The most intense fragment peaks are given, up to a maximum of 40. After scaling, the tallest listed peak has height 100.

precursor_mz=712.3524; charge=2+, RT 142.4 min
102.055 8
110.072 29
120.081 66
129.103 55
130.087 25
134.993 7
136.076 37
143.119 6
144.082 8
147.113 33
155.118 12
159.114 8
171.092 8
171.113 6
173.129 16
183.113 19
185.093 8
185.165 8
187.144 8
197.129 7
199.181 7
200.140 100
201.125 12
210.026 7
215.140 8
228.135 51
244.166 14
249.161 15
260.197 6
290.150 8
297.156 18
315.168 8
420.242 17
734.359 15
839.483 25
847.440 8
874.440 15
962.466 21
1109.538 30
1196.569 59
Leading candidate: NLSFN[Deamidated]ITEDELK
Match confidence: very strong
Modifications: deamidation on N5
Molecular formula: C62H98N14O24
Calculated mass: 1422.6878 Da
Precursor error: +1.7 ppm
Intensity explained: 70%
Bonds covered: 7 of 11
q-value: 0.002
Protein: Nucleolin (Ncl, P09405)
Species: Mus musculus
Observed mass: 1422.690 Da
Labelled peaks:
y1	147.113
y2	260.197
y6	734.359
y7	847.440
y8	962.466
y9	1109.538
y10	1196.569
b2	228.135
b3	315.168
y1-H2O	129.103
y1-NH3	130.087
b3-H2O	297.156
a2	200.140
int(LS-CO)	173.129
int(LS-H2O)	183.113
int(IT-CO)	187.144
int(IT-H2O)	197.129
int(LS)	201.125
int(IT)	215.140
immonium E	102.055
immonium F	120.081

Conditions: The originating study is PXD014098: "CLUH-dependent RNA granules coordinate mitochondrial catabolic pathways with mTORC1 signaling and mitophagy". Taxon: Mus musculus. Sample details: material: primary hepatocytes; genotype: liver-specific Cluh knockout. Digestion enzyme: trypsin. Fragmentation: HCD; instrument: Q Exactive.